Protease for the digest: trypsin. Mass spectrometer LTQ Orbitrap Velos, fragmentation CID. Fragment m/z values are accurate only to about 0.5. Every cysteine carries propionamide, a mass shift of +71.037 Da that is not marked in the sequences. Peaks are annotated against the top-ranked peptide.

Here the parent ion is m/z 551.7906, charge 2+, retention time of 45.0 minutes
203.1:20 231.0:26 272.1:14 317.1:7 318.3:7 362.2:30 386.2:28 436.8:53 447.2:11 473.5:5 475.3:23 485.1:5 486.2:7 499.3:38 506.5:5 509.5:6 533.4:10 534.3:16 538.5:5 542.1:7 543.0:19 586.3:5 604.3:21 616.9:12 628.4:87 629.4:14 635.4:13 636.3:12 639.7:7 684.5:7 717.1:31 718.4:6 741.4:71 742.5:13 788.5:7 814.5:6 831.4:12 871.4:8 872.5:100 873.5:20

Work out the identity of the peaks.
| m/z | ion |
|---|---|
| 203.1 | a2 |
| 231.0 | b2 |
| 272.1 | y2 |
| 362.2 | b3 |
| 386.2 | y3 |
| 436.8 | y7^2+ |
| 447.2 | a4 |
| 475.3 | b4 |
| 486.2 | y8^2+ |
| 499.3 | y4 |
| 543.0 | p-18^2+ |
| 586.3 | b5-18 |
| 604.3 | b5 |
| 628.4 | y5 |
| 629.4 | y5 13C |
| 741.4 | y6 |
| 742.5 | y6 13C |
| 814.5 | b7-17 |
| 831.4 | b7 |
| 872.5 | y7 |
| 873.5 | y7 13C |

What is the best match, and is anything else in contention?
- MVMIEINPR 99%

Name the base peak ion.
The identity of the m/z 872.5 peak is y7: the last 7 residues (MIEINPR), charge 1+.

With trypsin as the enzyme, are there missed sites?
No.